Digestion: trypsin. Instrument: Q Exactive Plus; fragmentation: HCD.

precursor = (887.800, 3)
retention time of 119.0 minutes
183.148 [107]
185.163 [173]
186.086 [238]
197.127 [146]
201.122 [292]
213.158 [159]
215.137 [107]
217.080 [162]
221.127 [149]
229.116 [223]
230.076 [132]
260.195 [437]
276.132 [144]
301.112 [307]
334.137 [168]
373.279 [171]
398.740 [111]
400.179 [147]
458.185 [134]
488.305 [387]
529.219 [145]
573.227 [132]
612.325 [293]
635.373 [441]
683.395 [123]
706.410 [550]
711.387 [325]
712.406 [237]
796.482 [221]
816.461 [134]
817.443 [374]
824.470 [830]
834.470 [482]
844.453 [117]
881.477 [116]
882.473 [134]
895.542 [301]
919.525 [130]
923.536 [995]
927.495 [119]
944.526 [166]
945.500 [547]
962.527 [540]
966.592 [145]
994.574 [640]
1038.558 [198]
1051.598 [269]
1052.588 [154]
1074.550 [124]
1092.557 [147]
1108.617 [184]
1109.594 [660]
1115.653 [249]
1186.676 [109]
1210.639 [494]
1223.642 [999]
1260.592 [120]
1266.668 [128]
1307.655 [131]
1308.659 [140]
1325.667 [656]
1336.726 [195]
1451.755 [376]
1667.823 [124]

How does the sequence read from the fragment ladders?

With m/z 887.800 and charge 3+, the precursor has a neutral mass of 2660.378 Da.

With water plus a proton (19.018) as the starting point, the y ladder from the C-terminus reads:
y2 260.195: +241.177 = maybe K + L/I; order not shown
y3 373.279: +113.084 = L/I
y4 488.305: +115.026 = D
y5 635.373: +147.068 = F
y6 706.410: +71.037 = A
y7 834.470: +128.060 = Q
y8 962.527: +128.057 = Q
y9 1109.594: +147.067 = F
y10 1210.639: +101.045 = T
y11 1325.667: +115.028 = D
y? 1667.823: +342.156 = a stretch of undetermined residues
Final y -> MH+: 993.56 = a stretch of undetermined residues

b fragments, read from the N-terminus, starting with one proton (1.007):
b2 186.086: +185.079 = maybe A + N, or G + Q; order not shown
b? 711.387: +525.301 = a stretch of undetermined residues
b? 824.470: +113.083 = L/I
b? 923.536: +99.066 = V
b? 994.574: +71.038 = A
b? 1051.598: +57.024 = G
b? 1108.617: +57.019 = G
b? 1223.642: +115.025 = D
b? 1336.726: +113.084 = L/I
b? 1451.755: +115.029 = D

That gives {185.079}{525.301}LVAGGDLDTFQQAFDL{241.177}; these steps do not settle the rest. Each L may be isoleucine.

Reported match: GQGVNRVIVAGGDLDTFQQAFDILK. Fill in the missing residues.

185.079 Da is GQ, whose residues add up to 185.080.
525.301 Da is GVNRV, whose residues add up to 525.302.
241.177 Da is LK, whose residues add up to 241.179.
The peptide's calculated mass is 2660.392 Da.

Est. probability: 90%
Assigned peaks:
y2 +LK	260.195
y3 +I	373.279
y4 +D	488.305
y5 +F	635.373
y6 +A	706.410
y7 +Q	834.470
y8 +Q	962.527
y9 +F	1109.594
y10 +T	1210.639
y11 +D	1325.667
y15	1667.823
b2 +GQ	186.086
b7	711.387
b8 +I	824.470
b9 +V	923.536
b10 +A	994.574
b11 +G	1051.598
b12 +G	1108.617
b13 +D	1223.642
b14 +L	1336.726
b15 +D	1451.755
y7-H2O	816.461
y7-NH3	817.443
y8-NH3	945.500
y9-NH3	1092.557
y11-H2O	1307.655
a7	683.395
a9	895.542
VI-CO internal	185.163
DL-CO internal	201.122
VI internal	213.158
DT internal	217.080
DL internal	229.116
GGD internal	230.076
FQ internal	276.132
AGGD internal	301.112
AFD internal	334.137
y11-H2O iso1	1308.659